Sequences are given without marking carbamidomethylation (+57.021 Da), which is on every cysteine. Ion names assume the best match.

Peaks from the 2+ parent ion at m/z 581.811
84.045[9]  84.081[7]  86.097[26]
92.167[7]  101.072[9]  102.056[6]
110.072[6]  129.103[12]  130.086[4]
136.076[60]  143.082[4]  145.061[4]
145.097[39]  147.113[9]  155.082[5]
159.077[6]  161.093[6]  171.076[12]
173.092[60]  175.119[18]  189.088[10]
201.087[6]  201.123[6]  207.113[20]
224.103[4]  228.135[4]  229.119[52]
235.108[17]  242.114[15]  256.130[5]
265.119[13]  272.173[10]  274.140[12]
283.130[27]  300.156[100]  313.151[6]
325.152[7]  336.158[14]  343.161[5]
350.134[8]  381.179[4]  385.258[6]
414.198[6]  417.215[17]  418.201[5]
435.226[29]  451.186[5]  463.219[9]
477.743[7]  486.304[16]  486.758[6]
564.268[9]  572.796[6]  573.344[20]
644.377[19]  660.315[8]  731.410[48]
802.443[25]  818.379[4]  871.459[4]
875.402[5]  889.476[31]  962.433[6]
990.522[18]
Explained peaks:
imm. L/I: 86.10
a2: 145.10
b2-H2O: 155.08
b2: 173.09
y1: 175.12
b3-H2O: 256.13
b3: 274.14
b4-H2O: 343.16
b5-H2O: 414.20
y4: 486.30
y10-H2O++: 486.76
y6: 644.38
y7: 731.41
y8: 802.44
y9-H2O: 871.46
y9: 889.48
y10: 990.52
Leading candidate: TATSASASPTLR, very high, 99%
Modifications: none
Theoretical neutral mass: 1161.5990 Da
Explained intensity: 36%
Bonds covered: 7 of 11
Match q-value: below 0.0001
From protein: Auxilin (Dnajc6, Q80TZ3)
Location: 588-599
Taxon: Mus musculus
Precursor neutral mass: 1161.607 Da

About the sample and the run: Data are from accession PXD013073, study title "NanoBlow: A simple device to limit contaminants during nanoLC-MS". The sample was sourced from Mus musculus. Recorded for this sample: material: brain tryptic digest; dose: 100 ng peptide injected. The digest was prepared with trypsin. Spectra were acquired by HCD fragmentation; the instrument was Q Exactive.